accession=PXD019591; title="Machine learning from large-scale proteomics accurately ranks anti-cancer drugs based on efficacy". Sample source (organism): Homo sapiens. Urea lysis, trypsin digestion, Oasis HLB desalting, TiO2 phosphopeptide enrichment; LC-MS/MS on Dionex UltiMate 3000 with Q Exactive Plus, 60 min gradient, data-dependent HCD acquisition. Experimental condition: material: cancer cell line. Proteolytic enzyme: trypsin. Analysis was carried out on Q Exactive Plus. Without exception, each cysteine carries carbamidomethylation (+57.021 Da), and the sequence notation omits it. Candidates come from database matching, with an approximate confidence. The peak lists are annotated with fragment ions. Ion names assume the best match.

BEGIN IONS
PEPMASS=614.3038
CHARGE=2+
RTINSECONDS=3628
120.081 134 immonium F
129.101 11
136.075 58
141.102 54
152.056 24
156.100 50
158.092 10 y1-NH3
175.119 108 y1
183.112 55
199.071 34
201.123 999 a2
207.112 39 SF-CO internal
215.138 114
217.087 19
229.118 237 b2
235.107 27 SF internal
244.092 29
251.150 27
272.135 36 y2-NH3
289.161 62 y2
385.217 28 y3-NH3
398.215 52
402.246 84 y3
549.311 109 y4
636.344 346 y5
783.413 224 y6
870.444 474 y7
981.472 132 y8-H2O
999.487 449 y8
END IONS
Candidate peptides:
#1 DIESFSFLNR | 0.99
PTMs: none; Elemental formula: C55H82N14O18; Calculated monoisotopic mass: 1226.5932 Da; Intensity explained: 87%; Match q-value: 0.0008; From protein: RuvB-like 2 (RUVBL2, Q9Y230); Protein positions: 305-314; Termini: one end was not made by the enzyme; Residues whose order the peaks leave open: D1-I2